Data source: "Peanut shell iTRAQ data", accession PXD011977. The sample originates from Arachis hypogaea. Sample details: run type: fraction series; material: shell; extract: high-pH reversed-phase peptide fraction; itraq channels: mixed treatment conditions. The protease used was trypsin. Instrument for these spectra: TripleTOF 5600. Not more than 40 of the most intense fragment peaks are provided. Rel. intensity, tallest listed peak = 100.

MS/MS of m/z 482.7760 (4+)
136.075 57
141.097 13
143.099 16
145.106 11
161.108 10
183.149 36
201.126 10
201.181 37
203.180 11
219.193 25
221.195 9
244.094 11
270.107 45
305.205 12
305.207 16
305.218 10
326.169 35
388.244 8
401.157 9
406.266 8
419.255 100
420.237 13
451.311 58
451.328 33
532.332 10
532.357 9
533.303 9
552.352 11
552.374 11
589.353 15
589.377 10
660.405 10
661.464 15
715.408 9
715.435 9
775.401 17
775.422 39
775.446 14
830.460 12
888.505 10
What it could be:
1. [iTRAQ8plex]-NLGADLPIDYTK[iTRAQ8plex] (99%)
PTMs: an iTRAQ 8-plex tag on the N-terminus and an iTRAQ 8-plex tag on K12
Chemical formula: C73[13C]14H142N20[15N]2O26
Precursor mass error: -6.6 ppm
Protein's organism: Arachis hypogaea
Precursor neutral mass: 1927.075 Da
Assigned peaks:
136.075 57 Imm-Y
141.097 13 unassigned
143.099 16 unassigned
145.106 11 unassigned
161.108 10 unassigned
183.149 36 unassigned
201.126 10 unassigned
201.181 37 unassigned
203.180 11 unassigned
219.193 25 unassigned
221.195 9 unassigned
244.094 11 int. GAD
270.107 45 unassigned
305.205 12 unassigned
305.207 16 unassigned
305.218 10 unassigned
326.169 35 int. DLP
388.244 8 unassigned
401.157 9 unassigned
406.266 8 unassigned
419.255 100 b1
420.237 13 unassigned
451.311 58 y1
451.328 33 unassigned
532.332 10 b2
532.357 9 unassigned
533.303 9 unassigned
552.352 11 unassigned
552.374 11 y2
589.353 15 b3
589.377 10 unassigned
660.405 10 b4
661.464 15 unassigned
715.408 9 unassigned
715.435 9 y3
775.401 17 unassigned
775.422 39 b5
775.446 14 unassigned
830.460 12 y4
888.505 10 b6